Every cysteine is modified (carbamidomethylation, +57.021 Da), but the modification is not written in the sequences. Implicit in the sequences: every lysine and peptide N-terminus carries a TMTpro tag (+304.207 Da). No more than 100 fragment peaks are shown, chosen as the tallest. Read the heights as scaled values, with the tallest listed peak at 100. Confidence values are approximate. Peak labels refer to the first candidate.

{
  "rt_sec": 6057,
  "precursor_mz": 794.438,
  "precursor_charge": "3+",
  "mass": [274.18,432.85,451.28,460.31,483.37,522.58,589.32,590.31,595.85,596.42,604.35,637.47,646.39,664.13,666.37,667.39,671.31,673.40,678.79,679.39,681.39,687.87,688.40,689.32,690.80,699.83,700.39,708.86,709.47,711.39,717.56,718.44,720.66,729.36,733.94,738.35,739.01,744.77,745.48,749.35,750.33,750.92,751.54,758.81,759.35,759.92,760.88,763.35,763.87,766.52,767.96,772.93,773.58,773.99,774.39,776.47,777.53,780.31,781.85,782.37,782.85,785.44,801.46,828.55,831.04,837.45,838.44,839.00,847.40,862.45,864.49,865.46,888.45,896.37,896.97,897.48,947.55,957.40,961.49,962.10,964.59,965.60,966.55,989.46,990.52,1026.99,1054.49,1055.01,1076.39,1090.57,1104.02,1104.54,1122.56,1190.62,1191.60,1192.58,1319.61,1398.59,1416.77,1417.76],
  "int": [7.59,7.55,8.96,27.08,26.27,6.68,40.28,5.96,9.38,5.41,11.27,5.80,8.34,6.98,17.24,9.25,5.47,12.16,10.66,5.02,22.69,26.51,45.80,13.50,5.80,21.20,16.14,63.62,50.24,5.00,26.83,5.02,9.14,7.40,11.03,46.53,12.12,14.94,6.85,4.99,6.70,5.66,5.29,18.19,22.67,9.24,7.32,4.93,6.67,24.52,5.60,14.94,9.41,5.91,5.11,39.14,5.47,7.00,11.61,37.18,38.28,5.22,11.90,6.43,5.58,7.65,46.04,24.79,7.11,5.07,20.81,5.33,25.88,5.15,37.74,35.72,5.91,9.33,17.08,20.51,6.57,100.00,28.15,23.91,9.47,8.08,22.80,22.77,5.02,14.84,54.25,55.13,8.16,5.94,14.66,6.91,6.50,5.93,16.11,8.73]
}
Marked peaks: 274.18 y2, 460.31 y3, 589.32 y4, 590.31 y4 iso1, 595.85 b9^2+, 604.35 b3, 637.47 b10-H2O^2+, 646.39 b10^2+, 687.87 b11-H2O^2+, 688.40 y5, 689.32 y5 iso1, 708.86 y13^2+, 717.56 b4, 718.44 b4 iso1, 738.35 b12-H2O^2+, 759.35 y14^2+, 801.46 y6, 838.44 b14-H2O^2+, 864.49 b5, 865.46 b5 iso1, 888.45 y7, 896.97 b15^2+, 947.55 b6-H2O, 961.49 b16^2+, 965.60 b6, 966.55 b6 iso1, 989.46 y18^2+ or y8, 1054.49 b17^2+, 1090.57 y9, 1104.54 b18^2+, 1190.62 b9, 1191.60 y10, 1192.58 y10 iso1, 1319.61 y12, 1416.77 y13, 1417.76 y13 iso1
Top hit: VAEIFTPGATTTSIVEWVR, firm
Mods: only the fixed ones
Chemical formula: C103[13C]7H174N24[15N]2O32
Monoisotopic mass: 2380.2963 Da
Explained intensity: 50%
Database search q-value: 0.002
From protein: Putative isobutyryl-CoA mutase, chain B (KY5_4891, A0A291QDY2)
Organism: Streptomyces formicae
Specificity: one end was not made by the enzyme

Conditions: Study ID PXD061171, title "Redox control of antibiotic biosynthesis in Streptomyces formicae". The sample was sourced from Streptomyces formicae. Recorded for this sample: material: whole-cell biomass; medium: SFM agar; time: 5 days growth. Digest: trypsin. Instrument: Orbitrap Eclipse (fragmentation by CID). Fragment m/z values are accurate only to about 0.5.